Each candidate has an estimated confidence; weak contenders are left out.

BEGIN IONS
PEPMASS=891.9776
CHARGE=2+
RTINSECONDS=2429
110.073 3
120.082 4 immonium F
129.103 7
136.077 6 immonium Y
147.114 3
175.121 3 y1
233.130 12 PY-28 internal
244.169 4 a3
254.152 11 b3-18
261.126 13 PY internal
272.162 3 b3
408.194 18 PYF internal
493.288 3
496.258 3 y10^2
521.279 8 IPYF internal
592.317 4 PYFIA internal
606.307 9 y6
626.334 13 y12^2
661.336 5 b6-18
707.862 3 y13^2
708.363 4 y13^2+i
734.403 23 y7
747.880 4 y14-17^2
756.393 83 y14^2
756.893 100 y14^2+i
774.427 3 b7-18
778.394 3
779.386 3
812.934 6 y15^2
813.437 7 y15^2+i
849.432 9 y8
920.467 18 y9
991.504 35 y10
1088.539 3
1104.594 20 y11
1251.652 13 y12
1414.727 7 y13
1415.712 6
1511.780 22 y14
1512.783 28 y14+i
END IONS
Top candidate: GTIPYFIAADKGGMVSR - 90%
Modifications: none | Molecular formula: C80H127N21O23S | Theoretical neutral mass: 1781.9134 Da | Bond coverage: 11 of 16 | Peptide ends: one end was not made by the enzyme | Residues whose order the peaks leave open: G1-T2, G12-S16

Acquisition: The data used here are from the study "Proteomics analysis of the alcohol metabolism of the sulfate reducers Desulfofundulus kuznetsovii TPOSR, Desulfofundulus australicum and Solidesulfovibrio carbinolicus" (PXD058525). Experimental condition: material: cells; genotype: wild type; treatment: electron donor: ethanol; dose: 20 mM; medium: sulfate basal medium with cobalt and vitamin B12; time: mid-exponential phase. Cleaved with trypsin. Tandem mass spectra were obtained on Orbitrap Exploris 480 by means of HCD fragmentation.